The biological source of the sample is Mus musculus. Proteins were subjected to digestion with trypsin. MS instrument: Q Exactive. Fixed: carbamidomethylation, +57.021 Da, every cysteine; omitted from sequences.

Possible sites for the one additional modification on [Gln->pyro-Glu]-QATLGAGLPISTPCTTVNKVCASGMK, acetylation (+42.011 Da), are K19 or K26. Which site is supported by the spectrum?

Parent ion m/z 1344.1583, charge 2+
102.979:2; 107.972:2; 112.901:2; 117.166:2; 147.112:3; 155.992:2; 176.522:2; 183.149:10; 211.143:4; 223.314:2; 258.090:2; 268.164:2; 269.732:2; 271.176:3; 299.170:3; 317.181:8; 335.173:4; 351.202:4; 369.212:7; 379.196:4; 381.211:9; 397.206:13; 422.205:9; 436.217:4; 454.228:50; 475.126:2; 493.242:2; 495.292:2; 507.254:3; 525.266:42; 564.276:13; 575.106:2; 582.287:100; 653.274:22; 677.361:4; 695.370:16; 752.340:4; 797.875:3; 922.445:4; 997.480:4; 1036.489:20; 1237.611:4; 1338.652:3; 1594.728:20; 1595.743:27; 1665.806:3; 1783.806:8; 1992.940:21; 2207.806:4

ion(s): y3+ at 335.173, y4+ at 422.205 and y6+ at 653.274 | fits: K19 | does not fit: K26. Result: site K19, [Gln->pyro-Glu]-QATLGAGLPISTPCTTVNK[Acetyl]VCASGMK.

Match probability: 99%
Identified fragments: 147.11 = y1+, 335.17 = y3+, 422.21 = y4+, 493.24 = y5+, 653.27 = y6+, 752.34 = y7+, 922.45 = y8+, 1036.49 = y9+, 1594.73 = y14+, 797.88 = y14++, 1992.94 = y18+, 397.21 = b4+, 454.23 = b5+, 525.27 = b6+, 582.29 = b7+, 695.37 = b8+, 379.20 = b4-H2O+, 436.22 = b5-H2O+, 507.25 = b6-H2O+, 564.28 = b7-H2O+, 677.36 = b8-H2O+, 369.21 = a4+, 183.15 = LP-CO internal, 211.14 = LP internal, 258.09 = PC internal, 268.16 = GLP internal, 299.17 = LGAG internal, 1595.74 = y14+ 13C